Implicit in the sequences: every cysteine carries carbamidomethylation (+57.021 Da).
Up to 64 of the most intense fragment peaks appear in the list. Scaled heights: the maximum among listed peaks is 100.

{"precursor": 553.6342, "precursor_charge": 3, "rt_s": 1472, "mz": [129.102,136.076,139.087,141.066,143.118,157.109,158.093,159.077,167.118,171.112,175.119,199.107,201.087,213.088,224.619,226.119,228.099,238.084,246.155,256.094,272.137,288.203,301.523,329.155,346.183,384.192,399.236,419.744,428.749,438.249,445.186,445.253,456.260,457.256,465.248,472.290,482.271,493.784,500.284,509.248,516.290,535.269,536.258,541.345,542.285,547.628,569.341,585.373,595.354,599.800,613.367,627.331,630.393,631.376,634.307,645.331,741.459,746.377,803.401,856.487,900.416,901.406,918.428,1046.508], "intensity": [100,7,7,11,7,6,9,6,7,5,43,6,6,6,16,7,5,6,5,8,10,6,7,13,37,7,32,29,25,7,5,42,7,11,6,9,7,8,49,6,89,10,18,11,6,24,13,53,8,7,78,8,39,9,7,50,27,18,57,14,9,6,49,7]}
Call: RIETLKDGTEAVGNR
Estimated confidence: very high, 99%
Also possible: none
Modifications: none
Mass error: +3.6 ppm
Explained intensity: 69%
Backbone bonds with an ion: 11 of 14
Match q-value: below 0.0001
Measured neutral mass: 1657.881 Da
Order not fixed by the main ion series: R1-E3, G13-N14
Fragment matches:
y1	175.119
y3	346.183
y4	445.253
y5	516.290
y6	645.331
y7	746.377
y8	803.401
y9	918.428
b3	399.236
b4	500.284
b5	613.367
b6	741.459
b7	856.487
b7++	428.749
b8++	457.256
y1-H2O	157.109
y1-NH3	158.093
y2-NH3	272.137
y3-NH3	329.155
y9-H2O	900.416
y9-NH3	901.406
b4-H2O	482.271
b5-H2O	595.354
b7-H2O++	419.744
a4	472.290
a5	585.373
p-H2O+++	547.628
internal-GT-H2O	141.066
internal-AV-CO	143.118
internal-GT	159.077
internal-AV	171.112
internal-EA	201.087

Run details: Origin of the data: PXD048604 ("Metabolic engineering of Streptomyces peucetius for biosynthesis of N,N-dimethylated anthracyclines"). Sample: Streptomyces peucetius subsp. caesius. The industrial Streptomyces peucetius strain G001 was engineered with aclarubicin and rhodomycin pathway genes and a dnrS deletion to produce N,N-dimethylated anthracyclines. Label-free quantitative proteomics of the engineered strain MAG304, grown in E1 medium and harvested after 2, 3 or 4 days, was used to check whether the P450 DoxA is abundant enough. The sample was digested using trypsin. Mass spectrometer Q Exactive HF, fragmentation HCD.